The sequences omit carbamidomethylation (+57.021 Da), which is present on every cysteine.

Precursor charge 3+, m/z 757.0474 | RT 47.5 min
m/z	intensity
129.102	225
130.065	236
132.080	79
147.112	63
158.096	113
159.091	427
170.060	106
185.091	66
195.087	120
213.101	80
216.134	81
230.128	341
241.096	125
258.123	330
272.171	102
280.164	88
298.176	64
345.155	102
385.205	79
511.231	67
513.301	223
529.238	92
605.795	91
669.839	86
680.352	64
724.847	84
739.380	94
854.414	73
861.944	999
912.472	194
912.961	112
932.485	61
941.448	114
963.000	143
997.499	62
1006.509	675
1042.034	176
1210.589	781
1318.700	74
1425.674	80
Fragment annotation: 680.352 [y6] | 854.414 [y8] | 941.448 [y9] | 1210.589 [y12] | 605.795 [y12++] | 669.839 [y13++] | 861.944 [y17++] | 912.472 [y18++] | 963.000 [y19++] | 1006.509 [y20++] | 1042.034 [y21++] | 258.123 [b2] | 345.155 [b3] | 997.499 [b20++] | 529.238 [b5-H2O] | 230.128 [a2] | 185.091 [int. PS] | 216.134 [int. SK] | 280.164 [int. PSL-H2O] | 298.176 [int. PSL] | 385.205 [int. PSLS] | 513.301 [int. PSLSK] | 159.091 [W immonium]
Rank 1: WASTTPSLSKPATSSSTTTTTR - confident, 99%
Modified residues: none
Molecular formula: C95H157N27O37
Error: -1.3 ppm
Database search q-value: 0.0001
Protein: Ig-like domain-containing protein (MARPO_0023s0068, A0A2R6XCJ3)
Protein positions: 266-287
Species: Marchantia polymorpha

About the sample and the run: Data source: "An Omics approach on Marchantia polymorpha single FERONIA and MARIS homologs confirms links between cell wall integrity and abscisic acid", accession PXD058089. The analysed material came from Marchantia polymorpha. Conditions of this sample: run type: fraction series; material: thallus with rhizoids; pooled conditions: Tak-1, Tak-2, Mpfer-1, Mpmri-1; extract: strong cation exchange fractionation; fraction: SCX fraction 7. Digestion was done with trypsin. Mass spectrometer Q Exactive Plus, fragmentation HCD.